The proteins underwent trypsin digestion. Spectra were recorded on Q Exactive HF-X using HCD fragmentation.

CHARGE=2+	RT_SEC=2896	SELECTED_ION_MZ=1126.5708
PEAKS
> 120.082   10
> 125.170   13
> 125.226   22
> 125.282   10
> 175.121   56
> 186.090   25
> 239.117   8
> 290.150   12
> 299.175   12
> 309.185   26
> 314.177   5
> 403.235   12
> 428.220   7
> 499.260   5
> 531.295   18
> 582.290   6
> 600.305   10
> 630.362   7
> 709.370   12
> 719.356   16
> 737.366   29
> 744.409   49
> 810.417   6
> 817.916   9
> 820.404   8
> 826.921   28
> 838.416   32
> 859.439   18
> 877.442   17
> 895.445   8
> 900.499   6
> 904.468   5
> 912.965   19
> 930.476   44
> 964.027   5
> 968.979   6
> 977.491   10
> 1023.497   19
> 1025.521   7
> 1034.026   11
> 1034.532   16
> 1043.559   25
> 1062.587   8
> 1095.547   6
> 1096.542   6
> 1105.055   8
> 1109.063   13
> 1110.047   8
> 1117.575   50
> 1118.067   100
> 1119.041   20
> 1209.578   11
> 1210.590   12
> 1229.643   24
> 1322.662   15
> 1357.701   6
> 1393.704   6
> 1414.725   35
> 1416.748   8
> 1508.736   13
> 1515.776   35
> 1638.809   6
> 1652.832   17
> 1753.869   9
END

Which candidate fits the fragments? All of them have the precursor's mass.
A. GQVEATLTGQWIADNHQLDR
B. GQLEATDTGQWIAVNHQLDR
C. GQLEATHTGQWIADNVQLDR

Answer: C

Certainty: 99%
Fragment ions:
175.121	y1
186.090	b2
239.117	int(TH)
290.150	y2
299.175	b3
314.177	int(LEA)
403.235	y3
428.220	b4
499.260	b5
531.295	y4
582.290	b6-H2O
600.305	b6
630.362	y5
709.370	a7
719.356	b7-H2O
737.366	b7
744.409	y6
810.417	a8
817.916	y14-H2O^2
820.404	b8-H2O
826.921	y14^2
838.416	b8
859.439	y7
877.442	y15^2
895.445	b9
912.965	y16^2
930.476	y8
968.979	y17-NH3^2
977.491	y17^2
1023.497	b10
1025.521	y18-NH3^2
1034.026	y18^2
1034.532	y18^2+i
1043.559	y9
1117.575	precursor-H2O^2
1118.067	precursor-NH3^2
1209.578	b11
1210.590	b11+i
1229.643	y10
1322.662	b12
1357.701	y11
1393.704	b13
1414.725	y12
1508.736	b14
1515.776	y13
1652.832	y14
1753.869	y15